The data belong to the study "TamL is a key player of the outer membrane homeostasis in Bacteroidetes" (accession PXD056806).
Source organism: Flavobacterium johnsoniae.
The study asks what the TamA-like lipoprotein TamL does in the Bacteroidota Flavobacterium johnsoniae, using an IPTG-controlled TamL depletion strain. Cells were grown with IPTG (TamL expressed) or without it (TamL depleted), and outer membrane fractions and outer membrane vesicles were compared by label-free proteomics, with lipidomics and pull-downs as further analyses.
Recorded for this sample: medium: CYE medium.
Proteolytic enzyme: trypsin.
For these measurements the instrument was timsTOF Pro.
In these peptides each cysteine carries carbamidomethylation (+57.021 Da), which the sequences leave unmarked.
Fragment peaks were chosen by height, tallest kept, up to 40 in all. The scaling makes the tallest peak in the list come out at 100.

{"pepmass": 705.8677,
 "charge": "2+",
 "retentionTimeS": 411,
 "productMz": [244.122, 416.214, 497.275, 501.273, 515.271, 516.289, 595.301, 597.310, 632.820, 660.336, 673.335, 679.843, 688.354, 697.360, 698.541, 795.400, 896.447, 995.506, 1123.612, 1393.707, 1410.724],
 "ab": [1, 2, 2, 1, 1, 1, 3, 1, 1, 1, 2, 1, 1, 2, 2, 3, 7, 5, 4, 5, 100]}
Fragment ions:
| m/z | ion |
|---|---|
| 795.400 | y7 |
| 896.447 | y8 +T |
| 1123.612 | y10 +KV |
| 416.214 | b4 |
| 497.275 | b5-H2O |
| 1410.724 | p |
Ranked matches:
  TADKVTGEYNGKK | 0.90
Mods: none; Formula: C60H99N17O22; Calculated mass: 1409.7151 Da; Precursor mass error: +4.1 ppm; Share of listed intensity explained: 81%; Source protein: Colicin import membrane protein (Fjoh_0540, A5FMK2); Location: 142-154; Protein's organism: Flavobacterium johnsoniae; Measured neutral mass: 1409.721 Da